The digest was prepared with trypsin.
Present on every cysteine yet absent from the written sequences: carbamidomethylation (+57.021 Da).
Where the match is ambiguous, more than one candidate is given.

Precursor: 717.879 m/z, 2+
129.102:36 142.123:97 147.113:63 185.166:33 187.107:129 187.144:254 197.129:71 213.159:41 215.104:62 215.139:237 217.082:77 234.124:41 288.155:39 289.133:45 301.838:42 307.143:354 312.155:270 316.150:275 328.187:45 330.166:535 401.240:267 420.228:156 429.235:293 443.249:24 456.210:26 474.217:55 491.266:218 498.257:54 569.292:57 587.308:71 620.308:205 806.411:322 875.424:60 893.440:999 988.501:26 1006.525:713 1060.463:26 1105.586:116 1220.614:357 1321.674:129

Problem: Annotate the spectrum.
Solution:
129.102 → y1-H2O
147.113 → y1
185.166 → int VL-CO
187.107 → int SV
187.144 → a2
197.129 → b2-H2O
213.159 → int VL
215.104 → int DV
215.139 → b2
217.082 → int TD
288.155 → int LSS
289.133 → y2-H2O
307.143 → y2
312.155 → b3-H2O
316.150 → int TDV
328.187 → int DVL
330.166 → b3
401.240 → a4
420.228 → y3
429.235 → b4
491.266 → y4
620.308 → y5
806.411 → y7
875.424 → y8-H2O
893.440 → y8
1006.525 → y9
1105.586 → y10
1220.614 → y11
1321.674 → y12

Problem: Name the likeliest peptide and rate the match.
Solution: ITDVLSSVEALCK
Est. probability: 99%
Other candidates: -

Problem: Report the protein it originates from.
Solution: CFEM domain-containing protein (SMACR_08019, A0A8S8ZT60), residues 612 to 624.

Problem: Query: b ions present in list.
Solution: b2, b3 and b4.

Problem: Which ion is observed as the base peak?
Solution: The ion y8 gives the peak at m/z 893.440; it corresponds to the last 8 residues (SSVEALCK), charge 1+.